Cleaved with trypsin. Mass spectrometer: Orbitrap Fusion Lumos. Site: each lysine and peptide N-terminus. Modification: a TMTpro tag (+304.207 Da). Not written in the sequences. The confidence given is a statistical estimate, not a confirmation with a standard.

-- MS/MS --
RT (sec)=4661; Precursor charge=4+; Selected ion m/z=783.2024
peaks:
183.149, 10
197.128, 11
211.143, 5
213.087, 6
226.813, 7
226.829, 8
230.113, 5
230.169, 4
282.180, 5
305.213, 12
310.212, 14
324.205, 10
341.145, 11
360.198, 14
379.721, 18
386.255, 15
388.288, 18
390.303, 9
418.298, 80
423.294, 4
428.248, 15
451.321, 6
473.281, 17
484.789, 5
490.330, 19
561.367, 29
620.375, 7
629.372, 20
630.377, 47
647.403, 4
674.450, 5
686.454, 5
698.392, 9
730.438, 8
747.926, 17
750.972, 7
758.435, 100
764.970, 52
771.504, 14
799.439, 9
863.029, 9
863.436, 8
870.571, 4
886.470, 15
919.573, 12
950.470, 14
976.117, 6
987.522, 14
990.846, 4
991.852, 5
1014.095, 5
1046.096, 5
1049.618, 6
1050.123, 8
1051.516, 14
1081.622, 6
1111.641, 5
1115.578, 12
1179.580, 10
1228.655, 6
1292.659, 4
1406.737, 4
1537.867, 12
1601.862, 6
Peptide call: LPDQPLAGKPVLIQTSSM(ox)GVIGGAR
Confidence in the match: 99%
Mods: oxidation on M18
Theoretical neutral mass: 3128.7877 Da
Precursor mass error: -2.3 ppm
Intensity explained: 80%
Cleavages seen: 15 of 24
Measured neutral mass: 3128.780 Da
Interpreted peaks:
360.198,y4+
473.281,y5+
629.372,y7+
863.436,y9+
950.470,y10+
1051.516,y11+
1179.580,y12+
1292.659,y13+
1601.862,y16+
1046.096,y18++
1081.622,y19++
418.298,b1+
630.377,b3+
758.435,b4+
764.970,b9++
863.029,b11++
919.573,b12++
976.117,b13++
799.439,y9-CH4SO+
886.470,y10-CH4SO+
987.522,y11-CH4SO+
1115.578,y12-CH4SO+
1228.655,y13-CH4SO+
1537.867,y16-CH4SO+
1014.095,y18-CH4SO++
1049.618,y19-CH4SO++
390.303,a1+
730.438,a4+
183.149,int(PL-CO)
197.128,int(PV)
211.143,int(PL)
213.087,int(PD)
230.113,int(QT)
282.180,int(PLA)
310.212,int(PVL)
341.145,int(PDQ)
423.294,int(PVLI)
490.330,int(GK)
561.367,int(AGK)
674.450,int(LAGK)
686.454,int(GKPV)
771.504,int(PLAGK)
305.213,whole tag
1050.123,y19-CH4SO++ M+1